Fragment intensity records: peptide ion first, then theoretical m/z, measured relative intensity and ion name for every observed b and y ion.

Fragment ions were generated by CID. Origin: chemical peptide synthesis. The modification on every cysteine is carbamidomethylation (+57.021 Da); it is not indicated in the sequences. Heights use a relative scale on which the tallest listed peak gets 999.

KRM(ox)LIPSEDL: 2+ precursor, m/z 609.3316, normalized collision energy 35
247.129, 20 = y2
376.171, 20 = y3
421.749, 10 = b7 2+
463.203, 30 = y4
486.271, 180 = b8 2+
543.784, 749 = b9 2+
545.323, 40 = b4
560.256, 909 = y5
658.407, 999 = b5
673.340, 30 = y6
755.460, 20 = b6
842.492, 20 = b7
971.534, 30 = b8
1089.561, 20 = y9

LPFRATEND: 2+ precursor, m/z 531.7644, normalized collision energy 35
211.144, 50 = b2
248.088, 110 = y2
343.703, 20 = b6 2+
358.213, 20 = b3
377.130, 20 = y3
426.696, 30 = y7 2+
465.246, 490 = b8 2+
475.222, 999 = y8 2+
478.178, 100 = y4
514.314, 430 = b4
549.215, 20 = y5
585.351, 60 = b5
686.398, 130 = b6
705.316, 60 = y6
815.441, 260 = b7
852.385, 160 = y7
929.484, 30 = b8
949.437, 100 = y8

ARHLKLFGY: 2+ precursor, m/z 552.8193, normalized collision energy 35
182.081, 180 = y1
228.146, 130 = b2
239.103, 180 = y2
239.648, 30 = b4 2+
303.695, 50 = b5 2+
360.237, 140 = b6 2+
365.204, 80 = b3
386.171, 280 = y3
433.772, 999 = b7 2+
439.250, 90 = y7 2+
462.282, 579 = b8 2+
478.288, 509 = b4
499.255, 130 = y4
517.301, 60 = y8 2+
606.383, 749 = b5
627.350, 260 = y5
719.468, 639 = b6
740.434, 70 = y6
866.536, 110 = b7
877.493, 160 = y7
923.557, 40 = b8

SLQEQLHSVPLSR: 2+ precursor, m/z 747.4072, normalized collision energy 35
262.151, 20 = y2
329.182, 30 = b3
375.235, 20 = y3
398.227, 20 = y7 2+
454.769, 50 = y8 2+
458.225, 40 = b4
472.288, 999 = y4
518.799, 10 = y9 2+
571.356, 230 = y5
583.320, 70 = y10 2+
586.283, 60 = b5
647.349, 110 = y11 2+
658.388, 559 = y6
660.351, 40 = b12 2+
699.367, 140 = b6
703.891, 60 = y12 2+
795.447, 679 = y7
836.426, 250 = b7
908.531, 260 = y8
923.458, 170 = b8
1022.527, 390 = b9
1036.590, 110 = y9
1119.579, 20 = b10
1165.632, 90 = y10
1232.663, 20 = b11
1293.691, 20 = y11
1319.695, 30 = b12